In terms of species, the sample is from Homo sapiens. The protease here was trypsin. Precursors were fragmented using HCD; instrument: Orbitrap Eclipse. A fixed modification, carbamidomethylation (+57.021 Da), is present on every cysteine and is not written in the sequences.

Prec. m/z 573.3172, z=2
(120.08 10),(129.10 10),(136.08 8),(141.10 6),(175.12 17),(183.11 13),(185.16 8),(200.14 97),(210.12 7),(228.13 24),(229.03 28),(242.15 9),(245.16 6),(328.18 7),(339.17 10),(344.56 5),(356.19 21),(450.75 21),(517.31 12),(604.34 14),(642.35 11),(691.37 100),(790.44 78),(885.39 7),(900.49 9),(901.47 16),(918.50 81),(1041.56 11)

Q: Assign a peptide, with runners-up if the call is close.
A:
- NIQVSSGTLAR (99%)

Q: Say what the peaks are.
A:
- 691.37: y7
- 200.14: a2
- 918.50: y9
- 790.44: y8
- 228.13: b2
- 450.75: y9-H2O++
- 356.19: b3
- 175.12: y1
- 901.47: y9-NH3
- 604.34: y6
- 517.31: y5
- 339.17: b3-NH3
- 242.15: internal-IQ
- 210.12: b2-H2O

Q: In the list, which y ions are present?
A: y1, y5, y6, y7, y8 and y9.

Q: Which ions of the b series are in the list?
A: b2 and b3.